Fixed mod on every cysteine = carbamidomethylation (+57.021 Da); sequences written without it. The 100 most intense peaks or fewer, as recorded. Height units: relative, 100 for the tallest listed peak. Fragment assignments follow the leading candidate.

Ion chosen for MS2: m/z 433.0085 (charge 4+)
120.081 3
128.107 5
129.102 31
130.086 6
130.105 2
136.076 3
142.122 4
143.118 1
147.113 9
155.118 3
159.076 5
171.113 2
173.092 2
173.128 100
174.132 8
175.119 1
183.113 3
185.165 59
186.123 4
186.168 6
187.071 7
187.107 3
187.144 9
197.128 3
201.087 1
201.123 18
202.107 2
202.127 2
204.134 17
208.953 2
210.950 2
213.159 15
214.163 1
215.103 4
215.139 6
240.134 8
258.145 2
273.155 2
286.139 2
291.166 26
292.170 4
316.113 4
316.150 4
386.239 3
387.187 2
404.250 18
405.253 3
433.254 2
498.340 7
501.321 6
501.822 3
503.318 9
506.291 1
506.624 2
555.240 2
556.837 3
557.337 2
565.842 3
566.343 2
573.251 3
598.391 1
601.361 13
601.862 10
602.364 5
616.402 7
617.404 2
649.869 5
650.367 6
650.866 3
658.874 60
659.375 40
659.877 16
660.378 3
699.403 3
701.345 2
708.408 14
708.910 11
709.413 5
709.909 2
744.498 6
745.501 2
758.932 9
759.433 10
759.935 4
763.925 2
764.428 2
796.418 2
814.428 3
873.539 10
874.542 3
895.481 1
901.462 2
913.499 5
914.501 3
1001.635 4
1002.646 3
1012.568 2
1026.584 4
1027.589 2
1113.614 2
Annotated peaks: 147.113 = y1 +K | 204.134 = y2 +G | 291.166 = y3 +S | 404.250 = y4 +L | 503.318 = y5 +V | 616.402 = y6 +L | 744.498 = y7 +K | 873.539 = y8 +E | 1001.635 = y9 +K | 501.321 = y9 2+ | 565.842 = y10 2+ +E | 601.361 = y11 2+ +A | 658.874 = y12 2+ +D | 708.408 = y13 2+ +V | 758.932 = y14 2+ +T | 506.291 = y14 3+ | 213.159 = b2 +VI | 1113.614 = b10 | 129.102 = y1-H2O | 130.086 = y1-NH3 | 186.123 = y2-H2O | 187.107 = y2-NH3 | 273.155 = y3-H2O | 386.239 = y4-H2O | 598.391 = y6-H2O | 556.837 = y10-H2O 2+ | 649.869 = y12-H2O 2+ | 650.367 = y12-NH3 2+ | 699.403 = y13-H2O 2+ | 185.165 = a2 | 159.076 = internal DA-CO | 173.092 = internal AE-CO | 173.128 = internal TV-CO | 183.113 = internal TV-H2O | 187.071 = internal DA | 187.144 = internal IT-CO | 197.128 = internal IT-H2O | 201.087 = internal AE | 201.123 = internal TV | 215.103 = internal VD | 215.139 = internal IT | 240.134 = internal EK-H2O | 258.145 = internal EK | 286.139 = internal VDA | 316.113 = internal DAE | 316.150 = internal TVD | 387.187 = internal EKE | 130.105 = y1-H2O isotope | 174.132 = internal TV-CO isotope | 186.168 = a2 isotope | 202.127 = internal TV isotope | 214.163 = b2 isotope | 292.170 = y3 isotope | 405.253 = y4 isotope | 501.822 = y9 2+ isotope | 506.624 = y14 3+ isotope | 557.337 = y10-H2O 2+ isotope | 566.343 = y10 2+ isotope | 601.862 = y11 2+ isotope | 602.364 = y11 2+ 2nd isotope | 617.404 = y6 isotope | 650.866 = y12-NH3 2+ isotope | 659.375 = y12 2+ isotope | 659.877 = y12 2+ 2nd isotope | 660.378 = y12 2+ 3rd isotope | 708.910 = y13 2+ isotope | 709.413 = y13 2+ 2nd isotope | 709.909 = y13 2+ 3rd isotope | 745.501 = y7 isotope | 759.433 = y14 2+ isotope | 759.935 = y14 2+ 2nd isotope | 874.542 = y8 isotope | 1002.646 = y9 isotope
Peptide matches: {"VITVDAEKEKLVLSGK": 0.99}
Modifications: none
Formula: C77H137N19O25
Calculated mass: 1728.0033 Da
Mass error: +0.9 ppm
Backbone bonds with an ion: 14 of 15
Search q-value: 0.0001
Protein: 30S ribosomal protein S1 (rpsA_1, C7G8Z2)
Measured neutral mass: 1728.005 Da

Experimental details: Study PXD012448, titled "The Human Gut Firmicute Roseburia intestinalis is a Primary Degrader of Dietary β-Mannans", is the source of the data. Organism of origin: Roseburia intestinalis L1-82. Mid-exponential cultures; bead-beating lysis, TCA precipitation, SDS-PAGE cut into five slices, in-gel tryptic digestion, C18 ZipTip desalting; nanoLC-MS/MS on Q Exactive; MaxQuant label-free quantification. Conditions of this sample: strain: L1-82; genome: PRJNA30005; medium: YCFA with 0.5% glucose; time: mid-exponential phase. Proteolytic enzyme: trypsin. Fragment spectra were generated by HCD and measured on Q Exactive.